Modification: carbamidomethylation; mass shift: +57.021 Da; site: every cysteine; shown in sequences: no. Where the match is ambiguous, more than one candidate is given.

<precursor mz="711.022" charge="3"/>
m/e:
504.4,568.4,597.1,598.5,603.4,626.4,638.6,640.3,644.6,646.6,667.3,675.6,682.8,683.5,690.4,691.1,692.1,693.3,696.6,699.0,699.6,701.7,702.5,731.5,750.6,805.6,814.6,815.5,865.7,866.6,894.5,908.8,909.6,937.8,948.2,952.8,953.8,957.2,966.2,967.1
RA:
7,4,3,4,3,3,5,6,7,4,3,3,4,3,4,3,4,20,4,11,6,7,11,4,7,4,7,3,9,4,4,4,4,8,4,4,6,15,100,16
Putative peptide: AEGGSTEAHVGPGSYQVPFLK
How sure: 0.99
Elemental formula: C95H143N25O31; Theoretical neutral mass: 2130.0382 Da; Intensity explained: 49%; Bond coverage: 9 of 20; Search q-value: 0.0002; Precursor neutral mass: 2130.044 Da; Specificity: one end was not made by the enzyme; Order not fixed by the main ion series: A1-E2, G4-S5, T6-E7, A8-G11, P12-S14, P18-K21
Matched peaks:
| m/z | ion |
|---|---|
| 504.4 | y4 |
| 603.4 | y5 |
| 731.5 | y6 |
| 894.5 | y7 |
| 568.4 | y10++ |
| 750.6 | y14++ |
| 865.7 | y16++ |
| 937.8 | y18++ |
| 966.2 | y19++ |
| 957.2 | y19-H2O++ |

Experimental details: The sample: run type: standard; material: synthetic tryptic peptide pool. The spectra come from Orbitrap Fusion ETD, and fragmentation was by CID. Fragment tolerance: 0.5 m/z. The peptides are synthetic standards.